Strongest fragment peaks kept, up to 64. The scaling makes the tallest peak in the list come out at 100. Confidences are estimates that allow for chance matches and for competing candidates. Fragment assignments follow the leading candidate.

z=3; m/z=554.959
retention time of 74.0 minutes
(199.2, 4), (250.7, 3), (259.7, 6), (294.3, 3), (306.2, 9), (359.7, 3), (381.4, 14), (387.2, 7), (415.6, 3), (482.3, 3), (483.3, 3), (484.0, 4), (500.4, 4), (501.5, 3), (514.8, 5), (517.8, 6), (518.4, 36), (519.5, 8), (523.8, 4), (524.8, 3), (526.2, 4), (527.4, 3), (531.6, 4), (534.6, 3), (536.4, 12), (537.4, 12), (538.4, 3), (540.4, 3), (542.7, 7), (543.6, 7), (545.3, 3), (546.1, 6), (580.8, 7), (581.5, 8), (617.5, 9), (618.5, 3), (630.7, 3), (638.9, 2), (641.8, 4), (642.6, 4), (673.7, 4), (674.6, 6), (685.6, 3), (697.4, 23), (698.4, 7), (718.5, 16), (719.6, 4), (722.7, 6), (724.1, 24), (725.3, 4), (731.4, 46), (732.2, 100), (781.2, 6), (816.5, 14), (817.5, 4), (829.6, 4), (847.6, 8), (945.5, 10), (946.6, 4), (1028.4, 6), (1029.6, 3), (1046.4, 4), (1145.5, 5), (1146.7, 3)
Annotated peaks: y2 +LR[Label:13C(6)] = 294.3 | y3 +S = 381.4 | y4 +H = 518.4 | y5 +V = 617.5 | y6 +T = 718.5 | y7 +E = 847.6 | b6 = 816.5 | b7 +E = 945.5 | b8++ +T = 523.8 | y4-H2O = 500.4 | y7-H2O = 829.6 | y4 isotope = 519.5 | y5 isotope = 618.5 | y6 isotope = 719.6 | b6 isotope = 817.5 | b7 isotope = 946.6
Best match: R[Label:13C(6)]DDYFLETVHSLR[Label:13C(6)] - 0.99
Theoretical neutral mass: 1661.8564 Da | Protein match: Oxysterol-binding protein homolog 2 (OSH2, Q12451) | Position in protein: 161-173

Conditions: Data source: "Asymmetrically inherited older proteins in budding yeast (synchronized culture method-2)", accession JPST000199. The sample is from Saccharomyces cerevisiae. The study seeks yeast proteins whose older copies are preferentially retained by mother cells at division, which may contribute to replicative aging. Virgin G1 cells were grown through one synchronized cycle while newly synthesized proteins were labelled with stable-isotope amino acids; mother and daughter cells were then separated and their proteomes analysed in three datasets, each fractionated. Sample details: run type: fraction series; material: daughter cells; time: one synchronized cell cycle from virgin G1 cells; fraction: 9. Proteins were digested with trypsin. The experiment used LTQ Orbitrap as its mass spectrometer. The fragment scans are low resolution (about ±0.5 m/z).